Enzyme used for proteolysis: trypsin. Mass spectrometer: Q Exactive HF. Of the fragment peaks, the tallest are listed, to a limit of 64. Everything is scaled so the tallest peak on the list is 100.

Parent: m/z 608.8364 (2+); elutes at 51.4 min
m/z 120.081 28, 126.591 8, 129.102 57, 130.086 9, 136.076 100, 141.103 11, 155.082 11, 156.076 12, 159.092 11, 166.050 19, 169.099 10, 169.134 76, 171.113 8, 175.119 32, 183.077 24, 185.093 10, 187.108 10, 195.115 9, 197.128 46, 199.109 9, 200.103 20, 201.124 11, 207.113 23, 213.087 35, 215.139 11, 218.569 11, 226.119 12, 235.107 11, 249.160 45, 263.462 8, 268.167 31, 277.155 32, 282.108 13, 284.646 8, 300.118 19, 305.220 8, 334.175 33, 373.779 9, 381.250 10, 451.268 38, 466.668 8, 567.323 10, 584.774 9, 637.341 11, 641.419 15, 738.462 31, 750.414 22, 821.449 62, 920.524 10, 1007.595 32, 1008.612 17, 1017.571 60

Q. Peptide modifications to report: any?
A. No reportable modification.

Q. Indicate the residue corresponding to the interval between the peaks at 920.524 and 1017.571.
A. Gap: 97.047 | Match: proline (P) | Residue mass: 97.053

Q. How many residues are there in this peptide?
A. Length: 11 residues.

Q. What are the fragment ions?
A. 175.119 -> y1 +R, 451.268 -> y3 +IY, 637.341 -> y5 +AD, 750.414 -> y6 +L, 821.449 -> y7 +A, 920.524 -> y8 +V, 1017.571 -> y9 +P, 200.103 -> b2 +AQ, 183.077 -> b2-NH3, 268.167 -> internal-PVA, 381.250 -> internal-PVAL, 136.076 -> imm Y

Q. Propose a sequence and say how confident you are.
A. {"AQPVALADIYR": "99%"}

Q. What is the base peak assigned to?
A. That peak, m/z 136.076, is imm Y: the immonium ion of tyrosine.